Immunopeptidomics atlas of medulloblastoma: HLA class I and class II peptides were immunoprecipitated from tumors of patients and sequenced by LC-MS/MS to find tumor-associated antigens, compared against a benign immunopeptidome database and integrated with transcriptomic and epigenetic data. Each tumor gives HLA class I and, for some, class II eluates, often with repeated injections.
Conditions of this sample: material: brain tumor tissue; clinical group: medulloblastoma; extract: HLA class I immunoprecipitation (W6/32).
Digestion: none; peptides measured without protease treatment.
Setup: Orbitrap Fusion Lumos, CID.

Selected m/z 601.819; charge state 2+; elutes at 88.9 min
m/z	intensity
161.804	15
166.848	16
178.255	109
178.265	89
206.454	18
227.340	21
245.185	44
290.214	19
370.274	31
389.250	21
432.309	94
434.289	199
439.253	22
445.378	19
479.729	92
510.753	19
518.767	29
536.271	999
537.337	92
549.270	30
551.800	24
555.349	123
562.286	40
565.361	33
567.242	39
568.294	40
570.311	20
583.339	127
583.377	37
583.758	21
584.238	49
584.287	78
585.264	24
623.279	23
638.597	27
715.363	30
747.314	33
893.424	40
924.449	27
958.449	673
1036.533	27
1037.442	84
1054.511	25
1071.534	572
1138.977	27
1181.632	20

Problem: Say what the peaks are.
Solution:
245.185 y2
893.424 y7
439.253 b4
568.294 b5
715.363 b6
958.449 b8
1071.534 b9
1054.511 b9-NH3

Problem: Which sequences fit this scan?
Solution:
  LPVEEFNELL	very high, 99%

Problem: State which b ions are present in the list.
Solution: b4, b5, b6, b8 and b9.

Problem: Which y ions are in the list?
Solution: y2 and y7.

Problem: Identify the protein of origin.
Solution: Endoplasmic reticulum membrane sensor NFE2L1 (NFE2L1, Q14494), residues 633 to 642.

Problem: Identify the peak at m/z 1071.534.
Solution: The ion b9 accounts for m/z 1071.534: the first 9 residues (LPVEEFNEL), charge 1+.